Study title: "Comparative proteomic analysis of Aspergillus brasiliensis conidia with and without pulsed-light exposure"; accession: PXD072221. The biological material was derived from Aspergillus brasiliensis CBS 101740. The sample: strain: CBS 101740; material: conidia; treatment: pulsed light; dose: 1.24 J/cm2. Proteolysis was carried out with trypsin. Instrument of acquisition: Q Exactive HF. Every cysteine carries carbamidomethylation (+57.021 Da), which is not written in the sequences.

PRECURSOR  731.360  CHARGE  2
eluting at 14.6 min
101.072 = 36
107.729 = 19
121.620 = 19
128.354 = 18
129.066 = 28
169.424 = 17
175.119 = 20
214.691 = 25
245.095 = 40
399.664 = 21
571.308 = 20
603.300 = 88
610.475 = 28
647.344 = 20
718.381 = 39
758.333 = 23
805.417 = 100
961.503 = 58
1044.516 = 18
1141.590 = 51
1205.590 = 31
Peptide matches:
1. GAQPM[Oxidation]GVSAGQSTVR (confident)
Elemental formula: C58H100N20O22S
Bonds covered: 7 of 14
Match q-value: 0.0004
Organism: Aspergillus brasiliensis
Measured neutral mass: 1460.705 Da
Residues whose order the peaks leave open: G1-A2, P4-M5, G6-V7, G10-V14
Annotated peaks: a2 (101.07), b2 (129.07), y1 (175.12), internal PM[Oxidation] (245.10), y12++ (603.30), y6 (647.34), y7 (718.38), y8 (805.42), y10 (961.50), y12-CH4SO (1141.59), y12 (1205.59)